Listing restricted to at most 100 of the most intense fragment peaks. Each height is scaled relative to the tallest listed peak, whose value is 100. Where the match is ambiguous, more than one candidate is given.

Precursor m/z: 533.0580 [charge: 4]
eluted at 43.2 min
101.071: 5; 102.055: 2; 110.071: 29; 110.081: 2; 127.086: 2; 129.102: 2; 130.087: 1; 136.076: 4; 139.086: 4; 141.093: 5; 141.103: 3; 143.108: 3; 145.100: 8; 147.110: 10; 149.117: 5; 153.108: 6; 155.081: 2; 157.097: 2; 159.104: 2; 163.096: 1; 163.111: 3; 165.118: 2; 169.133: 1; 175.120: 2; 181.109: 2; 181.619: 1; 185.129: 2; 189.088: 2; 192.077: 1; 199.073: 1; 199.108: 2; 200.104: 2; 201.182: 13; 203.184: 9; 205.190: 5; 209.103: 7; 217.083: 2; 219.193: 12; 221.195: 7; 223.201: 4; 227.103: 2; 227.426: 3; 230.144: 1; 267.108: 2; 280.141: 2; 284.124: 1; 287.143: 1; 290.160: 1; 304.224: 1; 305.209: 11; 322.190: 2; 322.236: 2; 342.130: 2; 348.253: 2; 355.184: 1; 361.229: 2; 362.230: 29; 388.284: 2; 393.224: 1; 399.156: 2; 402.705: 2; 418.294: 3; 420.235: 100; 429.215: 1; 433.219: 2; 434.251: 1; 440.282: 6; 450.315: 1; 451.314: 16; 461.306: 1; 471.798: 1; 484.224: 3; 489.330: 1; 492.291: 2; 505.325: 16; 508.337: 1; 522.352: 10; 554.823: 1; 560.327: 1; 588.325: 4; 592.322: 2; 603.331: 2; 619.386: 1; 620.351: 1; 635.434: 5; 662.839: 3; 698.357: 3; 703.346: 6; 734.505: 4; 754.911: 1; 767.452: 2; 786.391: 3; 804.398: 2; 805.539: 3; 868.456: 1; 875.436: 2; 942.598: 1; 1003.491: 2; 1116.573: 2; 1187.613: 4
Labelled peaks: 101.071: imm(Q) | 102.055: imm(E) | 110.071: imm(H) | 280.141: internal AHA | 305.209: tag ion | 342.130: internal PED | 362.230: b1 | 393.224: internal LAHA | 451.314: y1 | 471.798: y6(2+) | 505.325: y2-17 | 522.352: y2 | 560.327: a3 | 588.325: b3 | 635.434: y3 | 662.839: b10(2+) | 698.357: b11(2+) | 703.346: b4 | 734.505: y4 | 786.391: b5-18 | 804.398: b5 | 805.539: y5 | 875.436: b6 | 942.598: y6 | 1003.491: b7 | 1116.573: b8 | 1187.613: b9
Possible identities:
  [iTRAQ8plex]-GPEDTAQLAHAVLAK[iTRAQ8plex] (confidence 0.99)
Modified residues: an iTRAQ 8-plex tag on the N-terminus and an iTRAQ 8-plex tag on K15
Mass error: -3.4 ppm
Intensity explained: 36%

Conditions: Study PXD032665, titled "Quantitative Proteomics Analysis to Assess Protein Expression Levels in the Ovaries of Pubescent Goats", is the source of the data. The sample was sourced from Capra hircus. The sample: strain: Anhui white goat; material: ovary; itraq mix: prepubertal and pubertal ovaries. The sample was digested using trypsin. Instrument for these spectra: Q Exactive HF.